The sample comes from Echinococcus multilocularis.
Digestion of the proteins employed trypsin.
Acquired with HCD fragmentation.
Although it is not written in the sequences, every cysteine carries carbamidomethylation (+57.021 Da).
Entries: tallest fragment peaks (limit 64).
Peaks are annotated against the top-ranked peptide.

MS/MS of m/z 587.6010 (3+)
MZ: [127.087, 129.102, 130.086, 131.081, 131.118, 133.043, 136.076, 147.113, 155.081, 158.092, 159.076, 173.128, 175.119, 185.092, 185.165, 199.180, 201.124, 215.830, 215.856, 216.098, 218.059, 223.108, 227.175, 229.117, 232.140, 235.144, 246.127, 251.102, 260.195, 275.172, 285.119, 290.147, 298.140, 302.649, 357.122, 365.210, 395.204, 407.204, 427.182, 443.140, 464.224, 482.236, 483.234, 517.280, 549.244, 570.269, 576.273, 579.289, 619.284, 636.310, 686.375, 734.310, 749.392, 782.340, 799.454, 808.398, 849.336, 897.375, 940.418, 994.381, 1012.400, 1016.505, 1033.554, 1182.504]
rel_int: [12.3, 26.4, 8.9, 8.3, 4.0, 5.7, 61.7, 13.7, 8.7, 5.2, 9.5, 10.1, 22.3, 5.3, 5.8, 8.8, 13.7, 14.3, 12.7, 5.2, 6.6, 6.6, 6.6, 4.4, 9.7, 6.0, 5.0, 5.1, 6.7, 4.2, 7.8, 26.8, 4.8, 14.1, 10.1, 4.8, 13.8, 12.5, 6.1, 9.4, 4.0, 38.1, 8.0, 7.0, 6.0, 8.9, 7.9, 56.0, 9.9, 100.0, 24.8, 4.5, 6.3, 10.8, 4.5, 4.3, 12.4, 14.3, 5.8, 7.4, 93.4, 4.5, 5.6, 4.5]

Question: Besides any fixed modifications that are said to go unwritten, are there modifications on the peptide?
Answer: Negative.

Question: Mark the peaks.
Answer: 636.31 y6+ | 1012.40 b8+ | 136.08 Imm-Y | 579.29 y5+ | 482.24 y4+ | 290.15 y5++ | 175.12 y1+ | 897.38 b7+ | 395.20 y3+ | 201.12 DI-CO internal | 407.20 b3+ | 127.09 GP-CO internal | 782.34 b6+ | 619.28 y6-NH3+ | 232.14 y2+ | 443.14 PDDD internal | 570.27 b4+ | 155.08 GP internal | 994.38 b8-H2O+ | 223.11 a2+ | 749.39 y7+ | 185.09 PS internal | 158.09 y1-NH3+ | 251.10 b2+ | 1182.50 b10+ | 229.12 DI internal | 464.22 y4-H2O+

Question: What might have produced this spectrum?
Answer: YSRYPDDDIGPSYGR
Reliability: very high